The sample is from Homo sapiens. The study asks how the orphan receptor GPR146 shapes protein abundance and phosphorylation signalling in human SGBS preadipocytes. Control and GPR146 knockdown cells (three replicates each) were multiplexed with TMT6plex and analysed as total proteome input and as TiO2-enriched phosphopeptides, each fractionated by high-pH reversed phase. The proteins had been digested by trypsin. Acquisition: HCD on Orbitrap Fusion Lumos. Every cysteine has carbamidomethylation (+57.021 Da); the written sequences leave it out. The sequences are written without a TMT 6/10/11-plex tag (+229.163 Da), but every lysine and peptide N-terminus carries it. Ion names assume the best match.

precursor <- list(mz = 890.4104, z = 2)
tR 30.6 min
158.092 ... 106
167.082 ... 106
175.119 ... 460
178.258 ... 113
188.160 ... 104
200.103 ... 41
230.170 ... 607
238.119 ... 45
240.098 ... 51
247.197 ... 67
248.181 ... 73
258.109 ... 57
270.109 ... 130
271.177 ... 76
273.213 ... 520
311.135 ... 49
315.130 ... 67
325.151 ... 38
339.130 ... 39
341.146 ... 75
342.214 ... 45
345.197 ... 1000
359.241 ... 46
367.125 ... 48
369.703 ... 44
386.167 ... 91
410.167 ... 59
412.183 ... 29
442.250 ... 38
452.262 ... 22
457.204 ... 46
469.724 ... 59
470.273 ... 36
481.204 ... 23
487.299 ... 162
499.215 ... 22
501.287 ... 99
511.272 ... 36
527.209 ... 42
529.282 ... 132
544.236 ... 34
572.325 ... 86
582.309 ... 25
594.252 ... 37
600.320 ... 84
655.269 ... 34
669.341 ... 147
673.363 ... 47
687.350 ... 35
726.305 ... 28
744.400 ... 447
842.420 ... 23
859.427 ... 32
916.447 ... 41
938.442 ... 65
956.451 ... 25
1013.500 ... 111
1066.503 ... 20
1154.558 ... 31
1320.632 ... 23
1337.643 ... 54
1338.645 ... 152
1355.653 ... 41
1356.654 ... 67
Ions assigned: y1+ (175.119); y3+ (359.241); y4+ (487.299); y6+ (673.363); y7+ (744.400); y8+ (859.427); y9+ (916.447); y10+ (1013.500); b1+ (345.197); b2+ (442.250); b3+ (529.282); b4+ (600.320); y1-NH3+ (158.092); y2-NH3+ (271.177); y3-NH3+ (342.214); y4-NH3+ (470.273); y14-H3PO4+ (1337.643); b3-H2O+ (511.272); b4-H2O+ (582.309); b5-H3PO4+ (669.341); b8-H3PO4+ (938.442); b10-H3PO4+ (1066.503); a3+ (501.287); a4+ (572.325); internal-QA (200.103); internal-EQ-H2O (240.098); internal-EQ (258.109); internal-PGD (270.109); internal-GEQ (315.130); internal-PGDA (341.146); internal-AGEQ (386.167); internal-PGDAGE (527.209); whole tag (230.170)
Sequences that fit:
* DPSAS(ph)PGDAGEQAIR | firm
Mods: phosphorylation on S5
Elemental formula: C67[13C]4H116N20[15N]O30P
Monoisotopic mass: 1778.8039 Da
Mass error: +1.3 ppm
Precursor neutral mass: 1778.806 Da